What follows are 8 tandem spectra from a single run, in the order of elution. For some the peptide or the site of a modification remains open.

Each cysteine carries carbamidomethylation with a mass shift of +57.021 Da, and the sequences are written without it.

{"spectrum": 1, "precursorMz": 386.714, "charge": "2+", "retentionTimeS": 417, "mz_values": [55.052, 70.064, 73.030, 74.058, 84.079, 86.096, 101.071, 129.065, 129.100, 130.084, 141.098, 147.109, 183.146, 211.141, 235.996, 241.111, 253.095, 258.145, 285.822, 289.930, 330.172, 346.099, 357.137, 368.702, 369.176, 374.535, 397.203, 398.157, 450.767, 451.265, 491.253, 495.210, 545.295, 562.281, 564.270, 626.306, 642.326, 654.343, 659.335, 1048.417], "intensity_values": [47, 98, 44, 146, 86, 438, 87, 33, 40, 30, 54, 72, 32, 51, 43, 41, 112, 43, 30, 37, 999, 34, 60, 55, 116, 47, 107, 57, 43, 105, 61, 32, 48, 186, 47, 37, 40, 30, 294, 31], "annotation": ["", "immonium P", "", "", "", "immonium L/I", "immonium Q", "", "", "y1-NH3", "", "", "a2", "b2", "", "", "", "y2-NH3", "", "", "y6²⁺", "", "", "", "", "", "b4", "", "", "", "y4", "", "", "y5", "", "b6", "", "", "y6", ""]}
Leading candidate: LPADTQK
Chance of being right: 0.99
Could also be: nothing close
Formula: C33H57N9O12
Bond coverage: 5 of 6

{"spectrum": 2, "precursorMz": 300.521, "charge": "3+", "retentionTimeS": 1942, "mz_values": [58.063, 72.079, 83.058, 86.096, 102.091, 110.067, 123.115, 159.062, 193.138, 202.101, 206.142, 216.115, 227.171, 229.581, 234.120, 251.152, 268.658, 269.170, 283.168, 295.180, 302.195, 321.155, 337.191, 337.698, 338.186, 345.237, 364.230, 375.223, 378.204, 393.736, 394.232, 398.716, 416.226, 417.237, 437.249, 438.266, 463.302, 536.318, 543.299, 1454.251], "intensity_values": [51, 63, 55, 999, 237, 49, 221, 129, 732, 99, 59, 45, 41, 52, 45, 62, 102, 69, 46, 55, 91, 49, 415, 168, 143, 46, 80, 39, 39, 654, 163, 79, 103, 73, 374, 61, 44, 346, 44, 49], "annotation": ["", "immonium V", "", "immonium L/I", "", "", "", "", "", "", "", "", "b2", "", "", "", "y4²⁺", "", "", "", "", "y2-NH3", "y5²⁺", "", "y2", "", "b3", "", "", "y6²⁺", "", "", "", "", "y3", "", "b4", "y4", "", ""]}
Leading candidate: LLHVVYR
Chance of being right: 0.99
Could also be: nothing close
Formula: C43H70N12O9
Bond coverage: 5 of 6

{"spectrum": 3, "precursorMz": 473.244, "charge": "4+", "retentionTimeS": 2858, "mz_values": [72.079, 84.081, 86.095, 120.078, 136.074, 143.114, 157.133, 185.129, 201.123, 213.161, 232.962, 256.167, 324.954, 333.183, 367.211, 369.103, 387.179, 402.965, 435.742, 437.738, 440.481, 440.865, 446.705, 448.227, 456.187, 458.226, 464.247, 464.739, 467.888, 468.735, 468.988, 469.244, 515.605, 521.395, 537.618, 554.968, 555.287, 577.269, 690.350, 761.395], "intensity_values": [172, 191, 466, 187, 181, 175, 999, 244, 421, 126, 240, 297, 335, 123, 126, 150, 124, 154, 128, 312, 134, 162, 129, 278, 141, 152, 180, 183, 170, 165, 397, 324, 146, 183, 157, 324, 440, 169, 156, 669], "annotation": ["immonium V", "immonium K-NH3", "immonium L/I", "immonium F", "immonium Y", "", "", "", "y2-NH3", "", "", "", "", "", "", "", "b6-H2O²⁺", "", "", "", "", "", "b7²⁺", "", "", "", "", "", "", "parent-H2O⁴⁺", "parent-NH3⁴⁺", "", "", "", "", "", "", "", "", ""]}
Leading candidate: HIETFYTEVVATHGSAK
Chance of being right: 0.40
Could also be: nothing close

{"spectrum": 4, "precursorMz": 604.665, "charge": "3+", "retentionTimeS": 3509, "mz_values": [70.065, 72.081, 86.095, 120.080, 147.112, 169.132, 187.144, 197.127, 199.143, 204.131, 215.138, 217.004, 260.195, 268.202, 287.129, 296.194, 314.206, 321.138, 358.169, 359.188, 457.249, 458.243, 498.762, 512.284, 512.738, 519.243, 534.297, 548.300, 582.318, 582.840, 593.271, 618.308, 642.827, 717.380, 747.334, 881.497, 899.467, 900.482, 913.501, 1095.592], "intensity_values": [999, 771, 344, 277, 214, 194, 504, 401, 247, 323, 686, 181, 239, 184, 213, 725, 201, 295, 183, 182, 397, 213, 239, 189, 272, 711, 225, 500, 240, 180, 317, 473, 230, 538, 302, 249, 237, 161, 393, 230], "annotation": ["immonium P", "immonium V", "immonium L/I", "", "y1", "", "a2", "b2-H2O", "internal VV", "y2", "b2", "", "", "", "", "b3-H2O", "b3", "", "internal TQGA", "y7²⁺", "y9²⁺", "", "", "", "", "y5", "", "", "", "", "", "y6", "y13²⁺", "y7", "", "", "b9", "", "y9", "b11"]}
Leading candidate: ITVITQGADPVVVAEDGK
Chance of being right: 0.99
Could also be: nothing close
Formula: C79H134N20O28
Bond coverage: 9 of 17

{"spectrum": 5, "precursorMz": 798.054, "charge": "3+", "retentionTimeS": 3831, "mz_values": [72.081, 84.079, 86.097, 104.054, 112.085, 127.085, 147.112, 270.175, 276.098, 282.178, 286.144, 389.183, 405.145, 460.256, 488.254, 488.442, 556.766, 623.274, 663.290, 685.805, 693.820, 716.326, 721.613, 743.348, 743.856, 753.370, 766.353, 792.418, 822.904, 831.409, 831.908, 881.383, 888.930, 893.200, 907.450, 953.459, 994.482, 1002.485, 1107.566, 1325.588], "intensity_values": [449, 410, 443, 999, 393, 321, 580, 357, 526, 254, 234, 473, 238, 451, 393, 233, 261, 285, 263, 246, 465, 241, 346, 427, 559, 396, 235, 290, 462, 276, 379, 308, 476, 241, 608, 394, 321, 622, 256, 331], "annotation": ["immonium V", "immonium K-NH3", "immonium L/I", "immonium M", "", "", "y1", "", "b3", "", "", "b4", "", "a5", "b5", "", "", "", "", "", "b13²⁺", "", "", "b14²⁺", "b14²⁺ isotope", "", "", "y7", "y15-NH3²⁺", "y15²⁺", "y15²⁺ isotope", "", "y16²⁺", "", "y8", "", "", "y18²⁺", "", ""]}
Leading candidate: SGMLVQDPSKDNNVDAIFDQAK
Chance of being right: 0.90
Could also be: nothing close
Formula: C101H162N28O37S
Bond coverage: 9 of 21

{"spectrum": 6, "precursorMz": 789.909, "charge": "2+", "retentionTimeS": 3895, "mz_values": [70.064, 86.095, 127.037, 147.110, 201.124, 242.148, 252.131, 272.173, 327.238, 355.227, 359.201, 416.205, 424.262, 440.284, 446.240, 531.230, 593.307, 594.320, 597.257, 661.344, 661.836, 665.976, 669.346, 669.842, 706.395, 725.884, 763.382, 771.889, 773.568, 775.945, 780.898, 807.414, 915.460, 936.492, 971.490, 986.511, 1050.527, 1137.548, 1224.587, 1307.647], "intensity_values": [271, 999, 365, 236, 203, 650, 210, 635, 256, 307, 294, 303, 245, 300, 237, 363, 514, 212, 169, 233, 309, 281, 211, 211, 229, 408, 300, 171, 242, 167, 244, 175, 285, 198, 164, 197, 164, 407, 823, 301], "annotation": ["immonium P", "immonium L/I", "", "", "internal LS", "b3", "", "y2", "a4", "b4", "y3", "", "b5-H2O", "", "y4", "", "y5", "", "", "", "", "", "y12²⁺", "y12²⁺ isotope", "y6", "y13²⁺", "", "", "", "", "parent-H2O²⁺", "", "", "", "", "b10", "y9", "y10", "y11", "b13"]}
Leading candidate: AGLLSSDQTLFSSPR
Chance of being right: 0.99
Could also be: nothing close
Formula: C68H111N19O24
Bond coverage: 10 of 14

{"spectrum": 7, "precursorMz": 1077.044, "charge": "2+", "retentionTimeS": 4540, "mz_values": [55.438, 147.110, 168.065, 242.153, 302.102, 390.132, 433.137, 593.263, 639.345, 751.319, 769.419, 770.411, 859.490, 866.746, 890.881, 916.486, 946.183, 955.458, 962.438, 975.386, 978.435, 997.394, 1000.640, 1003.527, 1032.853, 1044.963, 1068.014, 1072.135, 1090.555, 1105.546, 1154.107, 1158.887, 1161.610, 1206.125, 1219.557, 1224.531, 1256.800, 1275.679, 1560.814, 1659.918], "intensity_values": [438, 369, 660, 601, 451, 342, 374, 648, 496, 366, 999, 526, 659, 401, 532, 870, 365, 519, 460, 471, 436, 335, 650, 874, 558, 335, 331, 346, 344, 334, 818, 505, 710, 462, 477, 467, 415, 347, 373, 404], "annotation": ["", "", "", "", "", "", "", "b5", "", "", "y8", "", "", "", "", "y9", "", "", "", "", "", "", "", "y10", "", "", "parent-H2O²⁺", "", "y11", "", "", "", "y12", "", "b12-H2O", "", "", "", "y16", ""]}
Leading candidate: WYGSVSAQLASSFPGNAVGVR
Chance of being right: 0.90
Could also be: nothing close
Formula: C97H145N27O29
Bond coverage: 6 of 20

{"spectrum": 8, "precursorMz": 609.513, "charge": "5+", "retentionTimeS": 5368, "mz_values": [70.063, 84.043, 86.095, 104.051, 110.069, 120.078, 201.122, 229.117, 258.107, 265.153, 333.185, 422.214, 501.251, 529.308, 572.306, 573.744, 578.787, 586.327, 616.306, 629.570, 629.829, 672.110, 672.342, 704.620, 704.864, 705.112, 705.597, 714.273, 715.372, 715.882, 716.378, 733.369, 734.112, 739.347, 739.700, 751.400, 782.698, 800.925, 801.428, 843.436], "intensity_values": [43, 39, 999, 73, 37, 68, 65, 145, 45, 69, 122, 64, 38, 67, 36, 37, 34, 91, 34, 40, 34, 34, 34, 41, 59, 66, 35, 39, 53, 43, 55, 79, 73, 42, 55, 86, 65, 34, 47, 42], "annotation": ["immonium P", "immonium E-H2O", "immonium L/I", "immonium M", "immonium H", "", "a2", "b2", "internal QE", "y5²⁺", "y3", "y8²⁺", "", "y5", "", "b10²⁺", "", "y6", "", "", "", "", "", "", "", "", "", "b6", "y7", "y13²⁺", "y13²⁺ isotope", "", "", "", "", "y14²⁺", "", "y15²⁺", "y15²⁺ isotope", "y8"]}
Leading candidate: IDMGCHIDGFIAIVAHTHVLQEGPVTGR
Chance of being right: 0.90
Could also be: nothing close
Formula: C133H211N39O39S2
Bond coverage: 11 of 27

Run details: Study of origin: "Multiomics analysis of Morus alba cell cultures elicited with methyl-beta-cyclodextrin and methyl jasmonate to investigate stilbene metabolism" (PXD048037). The sample under study is from Morus alba. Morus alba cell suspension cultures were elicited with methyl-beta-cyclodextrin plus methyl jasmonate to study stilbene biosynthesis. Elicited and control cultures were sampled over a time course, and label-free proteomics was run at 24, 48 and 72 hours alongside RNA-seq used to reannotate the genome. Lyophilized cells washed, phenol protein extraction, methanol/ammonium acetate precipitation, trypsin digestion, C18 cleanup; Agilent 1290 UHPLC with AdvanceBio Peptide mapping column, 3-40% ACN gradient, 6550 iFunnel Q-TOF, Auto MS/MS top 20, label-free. Conditions of this sample: material: suspension culture cells; extract: total protein, phenol extraction, tryptic digest; time: 72 h. Digestion of the proteins employed trypsin. The instrument was 6550 iFunnel Q-TOF LC/MS, and the fragmentation method was CID.